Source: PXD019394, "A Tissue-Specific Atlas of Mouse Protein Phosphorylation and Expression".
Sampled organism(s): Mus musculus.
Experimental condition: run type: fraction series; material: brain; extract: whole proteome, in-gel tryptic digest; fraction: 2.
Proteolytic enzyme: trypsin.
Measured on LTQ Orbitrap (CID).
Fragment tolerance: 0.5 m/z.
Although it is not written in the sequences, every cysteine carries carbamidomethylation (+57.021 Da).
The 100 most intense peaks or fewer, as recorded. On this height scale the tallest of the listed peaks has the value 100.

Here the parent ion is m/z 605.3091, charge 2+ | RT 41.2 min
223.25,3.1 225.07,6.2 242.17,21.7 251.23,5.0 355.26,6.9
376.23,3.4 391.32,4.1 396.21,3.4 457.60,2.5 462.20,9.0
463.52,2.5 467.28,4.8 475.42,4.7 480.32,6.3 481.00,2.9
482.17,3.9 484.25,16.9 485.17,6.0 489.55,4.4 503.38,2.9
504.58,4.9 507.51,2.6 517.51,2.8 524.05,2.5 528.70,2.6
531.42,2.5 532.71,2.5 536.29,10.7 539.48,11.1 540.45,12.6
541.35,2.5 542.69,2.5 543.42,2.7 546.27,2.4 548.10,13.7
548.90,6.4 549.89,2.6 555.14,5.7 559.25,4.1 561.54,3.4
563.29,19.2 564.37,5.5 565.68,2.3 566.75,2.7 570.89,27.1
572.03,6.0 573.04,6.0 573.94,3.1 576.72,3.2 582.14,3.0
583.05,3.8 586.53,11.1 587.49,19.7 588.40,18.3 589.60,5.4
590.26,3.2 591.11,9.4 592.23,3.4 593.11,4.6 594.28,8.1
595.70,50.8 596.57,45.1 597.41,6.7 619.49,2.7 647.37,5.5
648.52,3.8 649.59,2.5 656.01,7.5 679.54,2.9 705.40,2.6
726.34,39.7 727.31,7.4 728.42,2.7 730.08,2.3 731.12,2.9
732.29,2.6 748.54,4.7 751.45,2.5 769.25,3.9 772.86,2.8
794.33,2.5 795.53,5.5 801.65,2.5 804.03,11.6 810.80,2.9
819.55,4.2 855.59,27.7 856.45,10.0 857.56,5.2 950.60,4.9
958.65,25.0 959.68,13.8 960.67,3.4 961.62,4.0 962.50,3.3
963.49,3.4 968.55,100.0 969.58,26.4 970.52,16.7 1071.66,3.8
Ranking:
* LQLEYTATDR - 99%
Modifications: none | Elemental formula: C52H84N14O19 | Precursor mass error: -0.1 ppm | Explained intensity: 37% | Protein's organism: Mus musculus | Cleavage: one end was not made by the enzyme | Order not shown by the fragments: L1-Q2, T8-R10
Fragment ions:
225.07	b2-NH3
242.17	b2
355.26	b3
391.32	y3
462.20	y4
467.28	b4-NH3
484.25	b4
485.17	b4 iso1
546.27	y5-NH3
563.29	y5
564.37	y5 iso1
647.37	b5
726.34	y6
727.31	y6 iso1
855.59	y7
856.45	y7 iso1
968.55	y8
969.58	y8 iso1